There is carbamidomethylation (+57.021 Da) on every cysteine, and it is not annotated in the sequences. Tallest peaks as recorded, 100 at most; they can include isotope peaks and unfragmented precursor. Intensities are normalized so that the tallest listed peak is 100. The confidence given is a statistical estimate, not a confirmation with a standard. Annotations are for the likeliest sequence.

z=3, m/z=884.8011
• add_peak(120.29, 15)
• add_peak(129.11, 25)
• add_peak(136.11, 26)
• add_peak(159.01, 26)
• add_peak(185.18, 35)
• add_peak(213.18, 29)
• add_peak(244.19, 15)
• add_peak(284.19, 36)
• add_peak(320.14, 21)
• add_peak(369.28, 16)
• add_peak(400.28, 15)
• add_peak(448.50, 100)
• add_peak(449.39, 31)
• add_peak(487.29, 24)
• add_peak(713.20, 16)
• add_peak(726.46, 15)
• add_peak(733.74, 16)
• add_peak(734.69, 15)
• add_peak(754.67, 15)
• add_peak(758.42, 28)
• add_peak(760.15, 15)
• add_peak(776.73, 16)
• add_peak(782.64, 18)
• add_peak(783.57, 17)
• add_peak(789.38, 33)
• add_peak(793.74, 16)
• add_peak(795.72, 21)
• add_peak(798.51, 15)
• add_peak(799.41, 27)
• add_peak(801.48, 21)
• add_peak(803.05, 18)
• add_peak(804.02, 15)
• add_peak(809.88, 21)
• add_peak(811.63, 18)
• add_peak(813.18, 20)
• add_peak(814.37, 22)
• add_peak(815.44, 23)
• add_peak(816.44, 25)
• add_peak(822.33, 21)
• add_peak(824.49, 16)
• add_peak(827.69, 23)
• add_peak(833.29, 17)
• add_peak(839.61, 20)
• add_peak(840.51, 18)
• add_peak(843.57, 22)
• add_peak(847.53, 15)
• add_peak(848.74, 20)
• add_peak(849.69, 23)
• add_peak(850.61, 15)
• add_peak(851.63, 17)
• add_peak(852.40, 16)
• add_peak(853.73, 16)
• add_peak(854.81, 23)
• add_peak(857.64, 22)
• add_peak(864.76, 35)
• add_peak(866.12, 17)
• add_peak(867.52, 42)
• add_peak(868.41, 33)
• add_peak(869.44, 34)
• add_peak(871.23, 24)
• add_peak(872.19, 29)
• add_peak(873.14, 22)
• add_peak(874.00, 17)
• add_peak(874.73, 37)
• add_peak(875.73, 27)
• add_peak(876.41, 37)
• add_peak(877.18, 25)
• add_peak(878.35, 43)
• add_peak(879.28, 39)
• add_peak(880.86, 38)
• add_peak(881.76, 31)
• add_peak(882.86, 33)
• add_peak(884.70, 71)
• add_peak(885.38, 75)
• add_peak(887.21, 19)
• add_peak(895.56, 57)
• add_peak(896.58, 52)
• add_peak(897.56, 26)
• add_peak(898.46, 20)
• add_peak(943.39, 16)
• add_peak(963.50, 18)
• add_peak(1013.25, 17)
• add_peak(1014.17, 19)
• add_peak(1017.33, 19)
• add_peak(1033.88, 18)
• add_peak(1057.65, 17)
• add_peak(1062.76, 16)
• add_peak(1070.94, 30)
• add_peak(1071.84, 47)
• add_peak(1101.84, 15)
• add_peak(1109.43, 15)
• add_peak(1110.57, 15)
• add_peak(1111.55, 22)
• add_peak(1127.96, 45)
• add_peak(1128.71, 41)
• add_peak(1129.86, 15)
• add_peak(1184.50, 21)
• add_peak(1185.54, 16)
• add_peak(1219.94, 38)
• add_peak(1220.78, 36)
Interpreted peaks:
y2 +HK: 284.19
y7: 867.52
y15++: 876.41
b3 +[Carbamyl]-ILV: 369.28
b7: 758.42
b8 +G: 815.44
b20++: 1071.84
a1 or y1-H2O: 129.11
y20++ or b20-H2O++: 1062.76
imm(W): 159.01
Best hit: [Carbamyl]-ILVCGGDGSVGWVLSEIDKLNLHK
Match probability: 35%
Measured neutral mass: 2651.381 Da

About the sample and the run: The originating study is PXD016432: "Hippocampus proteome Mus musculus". Sample species: Mus musculus. Digestion enzyme: trypsin. Recorded with HCD fragmentation (instrument: Orbitrap Fusion ETD). Fragments were measured at unit resolution, so match them within 0.5 m/z.